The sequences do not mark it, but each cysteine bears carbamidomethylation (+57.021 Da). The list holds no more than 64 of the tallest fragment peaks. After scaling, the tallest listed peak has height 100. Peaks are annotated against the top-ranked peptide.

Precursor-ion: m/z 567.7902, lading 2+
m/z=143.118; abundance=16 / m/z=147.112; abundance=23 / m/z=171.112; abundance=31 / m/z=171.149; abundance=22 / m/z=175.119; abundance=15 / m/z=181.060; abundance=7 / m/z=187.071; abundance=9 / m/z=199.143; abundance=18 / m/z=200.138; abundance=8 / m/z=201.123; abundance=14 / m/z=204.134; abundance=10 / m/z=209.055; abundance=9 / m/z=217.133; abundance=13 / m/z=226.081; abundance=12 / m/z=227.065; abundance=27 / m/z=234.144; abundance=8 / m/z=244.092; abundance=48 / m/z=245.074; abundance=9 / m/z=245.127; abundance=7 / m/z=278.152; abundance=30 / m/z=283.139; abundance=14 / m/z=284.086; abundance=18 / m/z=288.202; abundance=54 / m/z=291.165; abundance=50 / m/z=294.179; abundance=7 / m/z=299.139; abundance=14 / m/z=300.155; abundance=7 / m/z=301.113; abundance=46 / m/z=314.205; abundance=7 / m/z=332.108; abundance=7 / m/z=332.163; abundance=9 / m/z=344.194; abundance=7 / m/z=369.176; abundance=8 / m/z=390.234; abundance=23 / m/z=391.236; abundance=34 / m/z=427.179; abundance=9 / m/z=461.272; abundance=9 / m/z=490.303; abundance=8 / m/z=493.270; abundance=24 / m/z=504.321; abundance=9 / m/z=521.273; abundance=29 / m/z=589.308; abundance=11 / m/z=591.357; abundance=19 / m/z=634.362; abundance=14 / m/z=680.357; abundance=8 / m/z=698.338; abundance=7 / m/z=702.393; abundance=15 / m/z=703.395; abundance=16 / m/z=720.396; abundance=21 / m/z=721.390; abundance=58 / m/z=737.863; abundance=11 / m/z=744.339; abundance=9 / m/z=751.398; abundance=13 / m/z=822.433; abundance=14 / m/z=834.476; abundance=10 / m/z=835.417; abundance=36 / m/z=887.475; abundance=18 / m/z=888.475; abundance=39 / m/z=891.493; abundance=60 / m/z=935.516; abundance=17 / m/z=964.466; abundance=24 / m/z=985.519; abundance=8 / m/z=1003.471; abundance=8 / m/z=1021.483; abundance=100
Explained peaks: 147.112 y1 +K | 278.152 y2 +M | 391.236 y3 +L | 504.321 y4 +L | 591.357 y5 +S | 720.396 y6 +E | 835.417 y7 +D | 964.466 y8 +E | 1021.483 y9 +G | 171.112 b2 +LG | 300.155 b3 +E | 744.339 b7 | 1003.471 y9-H2O | 143.118 a2 | 314.205 internal-SLL | 332.108 internal-DES
Top candidate: LGEDESLLMK
Confidence: 0.99
Formula: C48H83N11O18S
Calculated monoisotopic mass: 1133.5638 Da
Mass error: +1.8 ppm
Matched intensity: 30%
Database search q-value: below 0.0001
Observed mass: 1133.566 Da

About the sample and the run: Sample from Homo sapiens. enzyme=trypsin. The instrument was Q Exactive.